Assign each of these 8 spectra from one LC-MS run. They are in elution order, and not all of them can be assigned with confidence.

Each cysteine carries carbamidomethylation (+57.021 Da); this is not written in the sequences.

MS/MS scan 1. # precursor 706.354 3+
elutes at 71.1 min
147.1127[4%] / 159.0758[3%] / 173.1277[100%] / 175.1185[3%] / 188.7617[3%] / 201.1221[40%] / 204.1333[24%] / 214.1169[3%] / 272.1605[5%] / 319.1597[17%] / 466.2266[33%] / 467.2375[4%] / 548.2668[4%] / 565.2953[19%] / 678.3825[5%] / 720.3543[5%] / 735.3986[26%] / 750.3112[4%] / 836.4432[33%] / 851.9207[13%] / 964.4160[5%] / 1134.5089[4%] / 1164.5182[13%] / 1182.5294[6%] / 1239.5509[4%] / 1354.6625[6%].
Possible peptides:
* SLVN[Deamidated]PNHGTSSSVTGLVFDGK	probable
PTMs: deamidation on N4
Theoretical neutral mass: 2116.0437 Da
Bond coverage: 12 of 20
Source protein: Glucosyltransferase-SI (gtfC, P13470)
Species: Streptococcus mutans
Precursor neutral mass: 2116.040 Da
Residues whose order the peaks leave open: S1-L2, V3-N4, P5-H7, G8-S12
Assignments: 173.13 is a2, 201.12 is b2, 466.23 is y4, 836.44 is y8, 735.40 is y7, 204.13 is y2, 565.30 is y5, 319.16 is y3, 1164.52 is b12-H2O, 851.92 is y17^2, 1354.66 is y14, 1182.53 is b12, 272.16 is int TGL, 678.38 is y6, 147.11 is y1, 159.08 is int GT

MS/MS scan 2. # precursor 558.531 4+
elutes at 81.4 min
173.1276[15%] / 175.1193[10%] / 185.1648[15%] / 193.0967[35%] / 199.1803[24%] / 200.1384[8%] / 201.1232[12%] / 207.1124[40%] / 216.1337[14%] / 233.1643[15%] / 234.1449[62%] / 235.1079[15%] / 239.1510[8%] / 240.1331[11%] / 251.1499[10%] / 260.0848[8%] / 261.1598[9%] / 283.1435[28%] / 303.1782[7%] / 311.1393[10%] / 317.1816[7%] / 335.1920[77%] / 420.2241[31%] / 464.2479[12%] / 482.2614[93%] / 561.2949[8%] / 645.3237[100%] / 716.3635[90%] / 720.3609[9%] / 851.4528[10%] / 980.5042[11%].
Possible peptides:
* KQYN[Deamidated]GKFILSDGYAYFTSK	probable
PTMs: deamidation on N4
Theoretical neutral mass: 2230.0946 Da
Bond coverage: 7 of 18
Source protein: MFS transporter (IGS65_006205, A0AAX1K0G0)
Species: Streptococcus mutans
Precursor neutral mass: 2230.095 Da
Residues whose order the peaks leave open: K1-Y3, N4-K6, F7-Y13, S18-K19
Assignments: 645.32 is y5, 482.26 is y4, 716.36 is y6, 335.19 is y3, 234.14 is y2, 207.11 is int YA-CO, 420.22 is b3, 283.14 is int YF-CO, 173.13 is int LS-CO, 233.16 is int FI-CO, 235.11 is int YA, 216.13 is y2-H2O, 464.25 is y4-H2O, 201.12 is int LS, 240.13 is b2-NH3, 311.14 is int YF, 720.36 is b6, 261.16 is int FI, 239.15 is b2-H2O, 317.18 is y3-H2O

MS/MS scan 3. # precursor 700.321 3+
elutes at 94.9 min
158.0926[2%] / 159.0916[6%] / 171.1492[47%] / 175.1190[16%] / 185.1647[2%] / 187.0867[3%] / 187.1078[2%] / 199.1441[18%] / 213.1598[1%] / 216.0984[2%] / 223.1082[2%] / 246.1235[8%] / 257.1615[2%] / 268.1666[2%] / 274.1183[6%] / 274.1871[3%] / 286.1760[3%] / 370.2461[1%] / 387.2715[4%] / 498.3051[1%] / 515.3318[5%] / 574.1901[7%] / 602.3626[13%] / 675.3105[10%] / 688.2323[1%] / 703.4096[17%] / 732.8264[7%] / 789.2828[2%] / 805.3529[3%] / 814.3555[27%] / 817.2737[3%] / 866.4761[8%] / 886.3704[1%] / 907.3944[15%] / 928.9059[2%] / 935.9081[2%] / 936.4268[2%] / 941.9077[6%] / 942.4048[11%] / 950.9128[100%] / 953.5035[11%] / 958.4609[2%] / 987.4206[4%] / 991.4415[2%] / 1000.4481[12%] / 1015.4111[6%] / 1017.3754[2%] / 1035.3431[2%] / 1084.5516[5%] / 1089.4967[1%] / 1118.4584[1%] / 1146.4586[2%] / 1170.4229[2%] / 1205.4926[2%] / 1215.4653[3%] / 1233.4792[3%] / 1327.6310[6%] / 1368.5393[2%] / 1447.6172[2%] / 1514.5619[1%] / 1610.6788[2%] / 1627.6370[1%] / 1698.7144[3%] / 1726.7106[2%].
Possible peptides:
* VVSWYDNEMSYTSQLVR and a sodium ion in place of a proton (+21.982 Da), position not fixed by the fragments	probable
Source protein: Glyceraldehyde-3-phosphate dehydrogenase (gapC, Q8DVV3)
Species: Streptococcus mutans
Precursor neutral mass: 2097.941 Da
Assignments: 950.91 is y15^2, 171.15 is a2, 814.36 is y13^2, 199.14 is b2, 703.41 is y6, 175.12 is y1, 907.39 is y14^2, 602.36 is y5, 1000.45 is y16^2, 953.50 is y8, 942.40 is y15-NH3^2, 246.12 is int SW-CO, 866.48 is y7, 732.83 is y12^2, 574.19 is int SWYD[Cation:Na], 159.09 is imm. W, 941.91 is y15-H2O^2, 274.12 is int SW, 1327.63 is y11, 1015.41 is b8, 1084.55 is y9, 515.33 is y4, 387.27 is y3, 987.42 is a8, 1233.48 is b10, 1215.47 is b10-H2O, 274.19 is y2, 286.18 is b3, 805.35 is y13-H2O^2, 1205.49 is a10, 1447.62 is y12-NH3, 991.44 is y16-H2O^2, 158.09 is y1-NH3, 1146.46 is b9, 1610.68 is y13-NH3, 268.17 is b3-H2O, 185.16 is int LV-CO, 257.16 is y2-NH3, 187.11 is int VS, 216.10 is int SQ, 886.37 is b7, 1118.46 is a9, 498.31 is y4-NH3, 370.25 is y3-NH3, 213.16 is int LV

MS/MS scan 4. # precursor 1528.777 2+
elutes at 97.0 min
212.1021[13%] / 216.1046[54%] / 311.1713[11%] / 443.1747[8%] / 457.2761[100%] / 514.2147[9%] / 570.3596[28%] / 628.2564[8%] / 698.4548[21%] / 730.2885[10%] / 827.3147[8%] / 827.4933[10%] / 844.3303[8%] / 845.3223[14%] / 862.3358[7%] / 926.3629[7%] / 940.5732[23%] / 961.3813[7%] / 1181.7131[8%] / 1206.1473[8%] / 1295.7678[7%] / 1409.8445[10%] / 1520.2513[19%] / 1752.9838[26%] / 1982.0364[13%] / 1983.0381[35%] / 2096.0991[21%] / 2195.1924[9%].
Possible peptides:
* QTTEADTDVIDDSNAAN[Deamidated]LQILEKLPNVK	uncertain
* QTTEADTDVIDDSN[Deamidated]AANLQILEKLPNVK	outside chance
* QTTEADTDVIDDSNAANLQ[Deamidated]ILEKLPNVK	outside chance
Localization is not certain.
Source protein: Glucosyltransferase-I (gtfB, P08987)
Species: Streptococcus mutans
Precursor neutral mass: 3055.539 Da
Assignments for the leading candidate: 457.28 is y4, 1983.04 is y18, 570.36 is y5, 1752.98 is y16, 940.57 is y8, 698.45 is y6, 2096.10 is y19, 1520.25 is precursor-NH3^2, 845.32 is b8-NH3, 212.10 is b2-H2O, 311.17 is int PNV, 1409.84 is y12, 827.49 is y7, 730.29 is b7-NH3, 2195.19 is y20, 514.21 is b5-NH3, 1206.15 is y22^2, 628.26 is b6-H2O, 1181.71 is y10, 844.33 is b8-H2O, 443.17 is b4-NH3, 862.34 is b8

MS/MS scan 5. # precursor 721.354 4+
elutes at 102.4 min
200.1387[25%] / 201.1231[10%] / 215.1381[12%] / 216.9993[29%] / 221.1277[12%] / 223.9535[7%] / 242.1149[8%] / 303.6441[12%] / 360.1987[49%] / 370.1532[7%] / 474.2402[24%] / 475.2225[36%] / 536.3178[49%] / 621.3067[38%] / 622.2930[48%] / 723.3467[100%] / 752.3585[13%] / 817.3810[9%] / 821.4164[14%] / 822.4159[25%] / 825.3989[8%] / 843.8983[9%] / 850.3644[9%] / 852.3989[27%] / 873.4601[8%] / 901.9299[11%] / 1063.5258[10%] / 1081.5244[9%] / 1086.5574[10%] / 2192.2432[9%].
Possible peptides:
* NSKGEWFLFDHNGVAVTGTVTFN[Deamidated]GQR	uncertain
Precursor neutral mass: 2881.387 Da
Assignments: 723.35 is y6, 360.20 is y3, 622.29 is y5, 475.22 is y4, 822.42 is y7, 821.42 is y16-NH3^2, 201.12 is int VT, 1063.53 is y10-H2O, 1081.52 is y10

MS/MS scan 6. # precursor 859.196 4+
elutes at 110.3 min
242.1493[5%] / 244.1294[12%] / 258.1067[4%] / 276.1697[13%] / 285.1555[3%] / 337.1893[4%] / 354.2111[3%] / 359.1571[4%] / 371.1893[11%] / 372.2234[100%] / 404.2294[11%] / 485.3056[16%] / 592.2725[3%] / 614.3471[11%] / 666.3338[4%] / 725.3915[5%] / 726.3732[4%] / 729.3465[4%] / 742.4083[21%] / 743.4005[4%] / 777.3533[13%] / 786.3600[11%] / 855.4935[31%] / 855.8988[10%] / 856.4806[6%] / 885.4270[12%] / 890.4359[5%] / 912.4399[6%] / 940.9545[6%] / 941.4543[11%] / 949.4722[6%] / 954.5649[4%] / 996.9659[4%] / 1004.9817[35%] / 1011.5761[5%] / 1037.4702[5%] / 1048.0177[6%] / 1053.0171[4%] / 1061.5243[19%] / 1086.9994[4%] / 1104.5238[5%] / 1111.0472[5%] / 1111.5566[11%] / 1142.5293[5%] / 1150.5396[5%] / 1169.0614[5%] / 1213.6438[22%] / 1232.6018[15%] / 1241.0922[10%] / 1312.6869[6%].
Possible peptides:
* KDPSTAADVFSLPHDQ[Deamidated]LGQLVDSGVIQEIPQK	probable
PTMs: deamidation on Q16
Theoretical neutral mass: 3432.7413 Da
Bond coverage: 17 of 31
Source protein: Maltose/maltodextrin ABC transporter, sugar-binding protein MalX (malX, Q8DT28)
Species: Streptococcus mutans
Precursor neutral mass: 3432.755 Da
Residues whose order the peaks leave open: K1-D2, P3-D8, F10-L12, P13-Q16, D22-S23, P30-K32
Assignments: 372.22 is y3, 1004.98 is b19^2, 855.49 is y7, 1213.64 is y11, 742.41 is y6, 1061.52 is b20^2, 485.31 is y4, 1232.60 is b12, 885.43 is b9, 244.13 is b2, 786.36 is b8, 371.19 is int IQE, 614.35 is y5, 1111.56 is b21^2 M+1, 941.45 is b18^2 M+1, 855.90 is b16^2, 1312.69 is y12, 912.44 is b17^2, 940.95 is b18^2, 1011.58 is y9, 242.15 is int QL, 725.39 is y6-NH3, 1111.05 is b21^2, 258.11 is int QE, 1053.02 is b20-NH3^2, 954.56 is y8, 359.16 is int TAAD, 592.27 is int PHDQ[Deamidated]L, 354.21 is y3-H2O

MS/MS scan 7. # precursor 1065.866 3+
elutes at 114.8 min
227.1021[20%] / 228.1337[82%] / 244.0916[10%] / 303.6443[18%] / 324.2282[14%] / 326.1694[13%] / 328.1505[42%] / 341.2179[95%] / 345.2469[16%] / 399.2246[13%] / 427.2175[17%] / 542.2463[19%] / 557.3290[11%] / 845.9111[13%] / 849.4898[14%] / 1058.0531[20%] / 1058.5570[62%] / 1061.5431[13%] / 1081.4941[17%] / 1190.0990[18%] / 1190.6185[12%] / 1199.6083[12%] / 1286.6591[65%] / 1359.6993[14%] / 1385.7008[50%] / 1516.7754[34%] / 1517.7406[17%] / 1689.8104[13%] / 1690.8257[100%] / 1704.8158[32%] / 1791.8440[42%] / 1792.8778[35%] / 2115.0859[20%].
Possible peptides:
* TPEVDQFYTPLLSSTMVSDELERPN[Deamidated]VVK	probable
PTMs: deamidation on N25
Theoretical neutral mass: 3194.5693 Da
Bond coverage: 13 of 27
Source protein: Levansucrase (ftf, P11701)
Species: Streptococcus mutans
Precursor neutral mass: 3194.576 Da
Residues whose order the peaks leave open: T1-E3, Q6-F7, Y8-T9, P10-L12, S14-T15, D19-R23, P24-N25, V26-K28
Assignments: 1286.66 is y11, 1385.70 is y12, 1791.84 is y16, 328.15 is b3, 1792.88 is b16-H2O, 1516.78 is y13, 1704.82 is y15, 1058.05 is y19^2, 2115.09 is y19, 227.10 is int PE, 542.25 is b5, 1190.10 is y21^2, 1081.49 is b9, 427.22 is b4, 345.25 is y3, 324.23 is int PLL, 326.17 is int PEV, 399.22 is a4, 1199.61 is y10, 557.33 is y5, 244.09 is int DQ

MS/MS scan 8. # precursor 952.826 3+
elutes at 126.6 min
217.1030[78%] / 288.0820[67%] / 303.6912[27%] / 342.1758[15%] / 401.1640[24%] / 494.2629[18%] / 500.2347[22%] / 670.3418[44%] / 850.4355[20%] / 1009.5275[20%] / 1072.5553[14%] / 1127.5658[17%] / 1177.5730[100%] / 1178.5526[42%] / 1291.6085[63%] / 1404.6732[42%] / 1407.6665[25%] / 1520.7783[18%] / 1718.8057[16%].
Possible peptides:
* N[Deamidated]GDIVAVNGITGQVIINPTEDQIAEFK	probable
PTMs: deamidation on N1
Theoretical neutral mass: 2855.4553 Da
Bond coverage: 9 of 26
Source protein: Phosphoenolpyruvate-protein phosphotransferase (ptsI, P45595)
Species: Streptococcus mutans
Precursor neutral mass: 2855.456 Da
Residues whose order the peaks leave open: N1-D3, A6-V7, N8-I15, P18-E20, D21-I23, A24-K27
Assignments: 1177.57 is y10, 288.08 is b3, 1291.61 is y11, 670.34 is b7, 1404.67 is y12, 401.16 is b4, 500.23 is b5, 850.44 is y7, 494.26 is y4, 342.18 is int AVNG

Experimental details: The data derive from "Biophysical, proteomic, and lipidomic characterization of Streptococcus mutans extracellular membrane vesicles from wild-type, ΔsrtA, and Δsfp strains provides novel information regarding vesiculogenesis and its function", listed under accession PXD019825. The sample was obtained from Streptococcus mutans serotype C. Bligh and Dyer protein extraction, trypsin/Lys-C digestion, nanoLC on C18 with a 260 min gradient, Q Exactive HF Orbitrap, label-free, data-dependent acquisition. Sample conditions: material: cytoplasmic membrane; medium: Terleckyj defined medium; genotype: srtA deletion. Digest: trypsin. Spectrometer: Q Exactive HF.